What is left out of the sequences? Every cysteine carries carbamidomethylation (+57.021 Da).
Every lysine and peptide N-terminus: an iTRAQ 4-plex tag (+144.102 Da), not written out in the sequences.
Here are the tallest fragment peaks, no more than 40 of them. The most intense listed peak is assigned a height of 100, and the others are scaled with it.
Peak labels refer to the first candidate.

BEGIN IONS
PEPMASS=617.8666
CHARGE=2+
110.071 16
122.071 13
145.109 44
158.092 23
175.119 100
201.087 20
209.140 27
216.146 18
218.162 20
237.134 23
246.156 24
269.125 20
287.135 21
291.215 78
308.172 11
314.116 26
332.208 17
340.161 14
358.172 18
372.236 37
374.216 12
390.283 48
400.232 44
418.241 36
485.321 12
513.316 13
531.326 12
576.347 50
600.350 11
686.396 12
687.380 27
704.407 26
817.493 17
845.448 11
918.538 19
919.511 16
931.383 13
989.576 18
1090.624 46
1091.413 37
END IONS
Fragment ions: 291.215 = y1 +K, 390.283 = y2 +V, 576.347 = y4 +GE, 704.407 = y5 +Q, 817.493 = y6 +I, 918.538 = y7 +T, 989.576 = y8 +A, 246.156 = b1 +T, 418.241 = b3 +AT, 531.326 = b4 +I, 845.448 = b7 +QGE, 686.396 = y5-H2O, 687.380 = y5-NH3, 400.232 = b3-H2O, 513.316 = b4-H2O, 218.162 = a1, 145.109 = tag ion
Likeliest peptide: TATIQGEVK, 0.99
Mods: only the fixed ones; Formula: C48[13C]6H95N13[15N]2O17; Theoretical neutral mass: 1233.7172 Da; Matched intensity: 47%; Backbone bonds with an ion: 7 of 8; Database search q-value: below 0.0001

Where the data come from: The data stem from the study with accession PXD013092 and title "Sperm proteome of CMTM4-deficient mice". The sample was obtained from Mus musculus. Sample conditions: material: sperm; itraq mix: Cmtm4 knockout and wild type. Proteolytic enzyme: trypsin. Acquired on Q Exactive.